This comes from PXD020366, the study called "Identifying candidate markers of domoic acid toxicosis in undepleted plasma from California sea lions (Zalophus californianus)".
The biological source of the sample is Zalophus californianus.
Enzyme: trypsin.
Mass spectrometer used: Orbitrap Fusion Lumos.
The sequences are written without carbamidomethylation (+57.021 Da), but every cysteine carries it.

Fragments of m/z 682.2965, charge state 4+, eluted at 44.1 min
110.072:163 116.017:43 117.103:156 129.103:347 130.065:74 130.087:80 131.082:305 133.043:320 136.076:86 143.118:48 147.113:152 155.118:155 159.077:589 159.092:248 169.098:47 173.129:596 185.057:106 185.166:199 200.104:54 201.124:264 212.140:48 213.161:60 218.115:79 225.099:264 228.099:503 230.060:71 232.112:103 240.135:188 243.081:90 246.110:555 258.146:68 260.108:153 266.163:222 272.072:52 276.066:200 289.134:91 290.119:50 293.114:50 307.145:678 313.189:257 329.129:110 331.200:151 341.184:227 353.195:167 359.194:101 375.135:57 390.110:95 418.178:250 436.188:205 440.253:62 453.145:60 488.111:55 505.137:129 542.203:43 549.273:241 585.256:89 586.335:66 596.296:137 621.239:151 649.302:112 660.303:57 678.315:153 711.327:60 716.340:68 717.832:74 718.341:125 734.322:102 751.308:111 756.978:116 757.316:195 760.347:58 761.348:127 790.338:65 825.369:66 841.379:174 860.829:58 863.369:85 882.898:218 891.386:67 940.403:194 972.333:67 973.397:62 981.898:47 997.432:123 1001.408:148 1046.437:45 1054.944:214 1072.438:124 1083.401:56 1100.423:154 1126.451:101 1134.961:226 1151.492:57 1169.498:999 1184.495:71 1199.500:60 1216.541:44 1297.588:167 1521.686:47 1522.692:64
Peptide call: TGSIVCDNDGWSHKPACYEIECK [99%]
PTMs: only the fixed ones | Elemental formula: C114H172N32O40S3 | Error: -0.1 ppm | Share of listed intensity explained: 81% | Cleavages seen: 19 of 22 | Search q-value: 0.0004 | Source protein: Complement factor H isoform X1 (CFH, A0A6P9ETT6) | Location: 245-267 | Measured neutral mass: 2725.157 Da
Annotated peaks: 110.072 [immonium H], 129.103 [y1-H2O], 130.087 [y1-NH3], 131.082 [a2], 133.043 [immonium C(cam)], 136.076 [immonium Y], 147.113 [y1], 159.077 [b2], 159.092 [immonium W], 169.098 [int. PA], 173.129 [int. SI-CO], 185.166 [int. IV-CO], 201.124 [int. SI], 213.161 [int. IV], 218.115 [a3], 225.099 [int. SH], 228.099 [b3-H2O], 232.112 [int. VC-CO], 240.135 [int. GSI-H2O], 246.110 [b3], 258.146 [int. GSI], 260.108 [int. VC], 266.163 [int. HK], 276.066 [int. CD], 289.134 [y2-H2O], 290.119 [y2-NH3], 293.114 [int. YE], 307.145 [y2], 329.129 [int. PAC], 331.200 [a4], 341.184 [b4-H2O], 353.195 [int. SHK], 359.194 [b4], 375.135 [int. VCD], 390.110 [int. CDN], 418.178 [y3-H2O], 436.188 [y3], 440.253 [b5-H2O], 453.145 [int. CYE], 505.137 [int. CDND], 549.273 [y4], 585.256 [y9^2], 621.239 [int. PACYE], 649.302 [y10^2], 660.303 [y5-H2O], 678.315 [y5], 717.832 [y11^2], 734.322 [int. PACYEI], 756.978 [y18^3], 757.316 [y18^3+i], 761.348 [y12^2], 841.379 [y6], 882.898 [y14^2], 997.432 [y16^2], 1001.408 [y7], 1046.437 [y17-NH3^2], 1054.944 [y17^2], 1072.438 [y8], 1126.451 [y18-NH3^2], 1134.961 [y18^2], 1151.492 [y9-H2O], 1169.498 [y9], 1184.495 [y19^2], 1297.588 [y10], 1521.686 [y12], 1522.692 [y12+i]